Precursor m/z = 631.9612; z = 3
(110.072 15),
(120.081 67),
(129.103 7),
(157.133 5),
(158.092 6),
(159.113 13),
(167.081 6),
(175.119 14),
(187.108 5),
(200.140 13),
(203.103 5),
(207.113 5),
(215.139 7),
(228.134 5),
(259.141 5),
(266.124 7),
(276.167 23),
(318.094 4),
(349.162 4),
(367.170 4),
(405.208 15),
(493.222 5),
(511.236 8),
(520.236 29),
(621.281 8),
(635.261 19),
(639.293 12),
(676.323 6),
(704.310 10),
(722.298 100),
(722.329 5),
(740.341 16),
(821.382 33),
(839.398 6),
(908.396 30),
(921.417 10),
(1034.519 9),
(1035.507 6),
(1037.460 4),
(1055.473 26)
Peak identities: y1 +R (175.12) | y2 +T (276.17) | y3 +E (405.21) | y4 +D (520.24) | y5 +D (635.26) | y6 +S (722.30) | y8 +SV (908.40) | y9 +F (1055.47) | b4 (511.24) | b5 +Q (639.29) | b6 +T (740.34) | b7 +V (839.40) | y1-NH3 (158.09) | y2-NH3 (259.14) | y9-H2O (1037.46) | b4-H2O (493.22) | b5-H2O (621.28) | b6-H2O (722.33) | int. SV-CO (159.11) | int. SV (187.11) | int. HQ (266.12) | int. SDD (318.09) | int. HQT-H2O (349.16) | int. HQT (367.17) | H immonium (110.07) | F immonium (120.08)
Putative peptide: EMIHQTVFSVSDDETR
Estimated probability: 0.99
Modified residues: none; Calculated mass: 1892.8574 Da; Error: +2.3 ppm; Intensity explained: 78%; From protein: Beta sliding clamp (dnaN, S5ZL25); Observed mass: 1892.862 Da

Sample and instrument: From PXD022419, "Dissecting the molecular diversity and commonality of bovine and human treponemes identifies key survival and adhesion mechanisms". The peptides result from digestion with trypsin. Analysis was carried out on Q Exactive.